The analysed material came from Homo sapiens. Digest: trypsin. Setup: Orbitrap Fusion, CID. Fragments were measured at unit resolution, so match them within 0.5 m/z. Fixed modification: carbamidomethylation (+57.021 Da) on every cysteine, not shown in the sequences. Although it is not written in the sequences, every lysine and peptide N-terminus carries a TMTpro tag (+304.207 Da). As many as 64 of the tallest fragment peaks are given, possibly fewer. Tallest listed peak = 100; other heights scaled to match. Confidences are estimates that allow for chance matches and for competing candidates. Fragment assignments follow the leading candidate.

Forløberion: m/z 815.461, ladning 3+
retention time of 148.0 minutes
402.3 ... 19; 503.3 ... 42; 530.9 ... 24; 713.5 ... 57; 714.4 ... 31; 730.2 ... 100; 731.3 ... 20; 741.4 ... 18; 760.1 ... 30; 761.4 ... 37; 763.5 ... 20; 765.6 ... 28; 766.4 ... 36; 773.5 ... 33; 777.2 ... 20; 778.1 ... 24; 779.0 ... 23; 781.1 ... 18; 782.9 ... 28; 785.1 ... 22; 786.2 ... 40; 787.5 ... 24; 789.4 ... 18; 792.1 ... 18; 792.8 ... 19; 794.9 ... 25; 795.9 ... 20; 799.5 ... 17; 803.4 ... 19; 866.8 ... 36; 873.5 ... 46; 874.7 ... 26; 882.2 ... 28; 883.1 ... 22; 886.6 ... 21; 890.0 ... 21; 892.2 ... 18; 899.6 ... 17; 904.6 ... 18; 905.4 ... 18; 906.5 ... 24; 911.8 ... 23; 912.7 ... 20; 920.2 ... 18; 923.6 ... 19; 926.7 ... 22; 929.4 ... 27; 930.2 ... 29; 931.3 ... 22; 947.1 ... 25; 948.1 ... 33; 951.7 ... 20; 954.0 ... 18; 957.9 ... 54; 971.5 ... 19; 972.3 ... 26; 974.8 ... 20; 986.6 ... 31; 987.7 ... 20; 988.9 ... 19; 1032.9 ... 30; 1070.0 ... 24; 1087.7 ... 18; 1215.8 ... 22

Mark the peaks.
y3 402.3
y4 503.3
y6 713.5
y6 13C 714.4
b10^2 730.2
y13^2 792.8
b12^2 866.8
y7 873.5
y15^2 929.4
y16^2 957.9
b14^2 971.5
y8 986.6
y8 13C 987.7
b7 1087.7
b8 1215.8

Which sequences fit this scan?
ILGLCLLQNELCPITLNR [high]

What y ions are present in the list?
y3, y4, y6, y7, y8, y13, y15 and y16.